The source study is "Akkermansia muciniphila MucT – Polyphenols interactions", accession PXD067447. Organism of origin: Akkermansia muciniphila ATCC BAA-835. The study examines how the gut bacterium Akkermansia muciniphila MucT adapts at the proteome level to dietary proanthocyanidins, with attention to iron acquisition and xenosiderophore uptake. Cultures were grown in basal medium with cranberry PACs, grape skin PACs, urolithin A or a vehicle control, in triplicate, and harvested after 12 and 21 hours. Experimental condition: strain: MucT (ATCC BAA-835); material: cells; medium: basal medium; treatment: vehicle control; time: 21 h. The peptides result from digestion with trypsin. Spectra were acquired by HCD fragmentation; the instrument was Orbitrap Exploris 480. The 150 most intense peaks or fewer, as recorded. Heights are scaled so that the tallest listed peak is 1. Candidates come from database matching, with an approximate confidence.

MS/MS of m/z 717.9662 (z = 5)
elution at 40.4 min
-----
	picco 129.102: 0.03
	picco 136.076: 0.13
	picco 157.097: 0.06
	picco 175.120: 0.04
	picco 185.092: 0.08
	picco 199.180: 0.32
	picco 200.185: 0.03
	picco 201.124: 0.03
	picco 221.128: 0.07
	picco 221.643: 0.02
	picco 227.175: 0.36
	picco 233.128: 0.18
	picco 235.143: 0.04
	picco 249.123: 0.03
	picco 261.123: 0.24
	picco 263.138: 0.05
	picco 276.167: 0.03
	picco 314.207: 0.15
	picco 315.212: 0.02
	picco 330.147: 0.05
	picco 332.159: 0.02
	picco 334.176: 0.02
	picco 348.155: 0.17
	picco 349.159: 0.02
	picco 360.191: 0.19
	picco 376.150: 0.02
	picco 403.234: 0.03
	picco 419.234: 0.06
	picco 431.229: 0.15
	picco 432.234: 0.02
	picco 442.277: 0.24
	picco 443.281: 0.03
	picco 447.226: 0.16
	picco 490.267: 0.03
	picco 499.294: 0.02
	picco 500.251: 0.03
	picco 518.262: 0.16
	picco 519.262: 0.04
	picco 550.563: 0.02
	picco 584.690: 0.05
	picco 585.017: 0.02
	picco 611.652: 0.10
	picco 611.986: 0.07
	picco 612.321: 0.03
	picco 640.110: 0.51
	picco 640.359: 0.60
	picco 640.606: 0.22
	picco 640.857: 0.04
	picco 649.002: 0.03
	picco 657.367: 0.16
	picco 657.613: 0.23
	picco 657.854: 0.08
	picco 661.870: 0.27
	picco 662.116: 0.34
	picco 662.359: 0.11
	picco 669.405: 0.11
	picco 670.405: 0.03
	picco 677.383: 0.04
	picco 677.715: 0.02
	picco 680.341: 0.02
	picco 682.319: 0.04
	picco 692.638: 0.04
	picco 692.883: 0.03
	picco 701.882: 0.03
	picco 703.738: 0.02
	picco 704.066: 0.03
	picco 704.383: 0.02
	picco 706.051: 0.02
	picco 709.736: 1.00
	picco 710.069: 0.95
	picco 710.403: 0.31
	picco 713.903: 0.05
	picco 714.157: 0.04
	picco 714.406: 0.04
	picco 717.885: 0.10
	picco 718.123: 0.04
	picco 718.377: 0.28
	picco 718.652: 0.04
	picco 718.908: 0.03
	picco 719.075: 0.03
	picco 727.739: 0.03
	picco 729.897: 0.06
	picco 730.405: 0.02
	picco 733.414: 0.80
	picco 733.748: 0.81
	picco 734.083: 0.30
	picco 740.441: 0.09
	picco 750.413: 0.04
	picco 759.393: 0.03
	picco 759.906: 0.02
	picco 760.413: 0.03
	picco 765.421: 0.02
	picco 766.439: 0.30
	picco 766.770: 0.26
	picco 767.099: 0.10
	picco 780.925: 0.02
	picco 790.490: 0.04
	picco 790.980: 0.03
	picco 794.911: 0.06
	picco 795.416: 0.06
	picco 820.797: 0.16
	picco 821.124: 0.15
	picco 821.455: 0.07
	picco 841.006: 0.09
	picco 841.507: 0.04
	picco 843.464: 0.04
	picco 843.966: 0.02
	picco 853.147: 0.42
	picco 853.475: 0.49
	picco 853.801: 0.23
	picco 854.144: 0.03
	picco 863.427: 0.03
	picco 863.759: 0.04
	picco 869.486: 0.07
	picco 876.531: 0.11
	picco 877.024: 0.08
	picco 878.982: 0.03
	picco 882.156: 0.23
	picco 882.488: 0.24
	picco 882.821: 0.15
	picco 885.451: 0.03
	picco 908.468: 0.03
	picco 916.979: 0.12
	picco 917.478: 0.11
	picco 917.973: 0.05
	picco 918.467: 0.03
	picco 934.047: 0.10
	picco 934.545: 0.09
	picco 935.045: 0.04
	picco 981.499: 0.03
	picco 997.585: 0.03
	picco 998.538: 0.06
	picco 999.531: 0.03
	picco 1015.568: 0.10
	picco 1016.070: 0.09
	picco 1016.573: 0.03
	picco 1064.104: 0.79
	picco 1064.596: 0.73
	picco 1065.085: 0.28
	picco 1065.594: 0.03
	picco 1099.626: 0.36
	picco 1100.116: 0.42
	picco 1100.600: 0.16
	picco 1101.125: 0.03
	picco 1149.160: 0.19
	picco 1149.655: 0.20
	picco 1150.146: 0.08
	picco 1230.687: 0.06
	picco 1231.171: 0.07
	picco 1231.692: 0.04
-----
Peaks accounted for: y1+ (175.120); a2+ (221.128); b2+ (249.123); y16+++ (611.652); y16+++ isotope (611.986); y16+++ 2nd isotope (612.321); y11-H2O++ (657.367); y11-NH3++ (657.854); y12-H2O++ (692.883); y12++ (701.882); y13++ (759.393); y14++ (794.911); y14++ isotope (795.416); y23+++ (863.427); y23+++ isotope (863.759); b8+ (885.451); y16-NH3++ (908.468); y16++ (916.979); y16++ isotope (917.478); y16++ 2nd isotope (917.973); y16++ 3rd isotope (918.467); y17++ (981.499); b9+ (998.538); y10+ (1230.687); y10+ isotope (1231.692)
Assignment: TFATVDHIIPTDNQAEPFADATADAMIRELRR
Conf.: 90%
Other contenders: -
Modifications: none; Formula: C155H245N45O51S; Calculated monoisotopic mass: 3584.7682 Da; Matched intensity: 7%; Bond coverage: 10 of 31; Measured neutral mass: 3584.795 Da
Likely also present: LLSPYVAPYDATSIRLLKEAGGIPLGR/4 at m/z 718.41, with b2+ (227.175); b3+ (314.207); y4+ (442.277); y7+ (669.405); y8+ (740.441); y9+ (869.486); y10+ (997.585)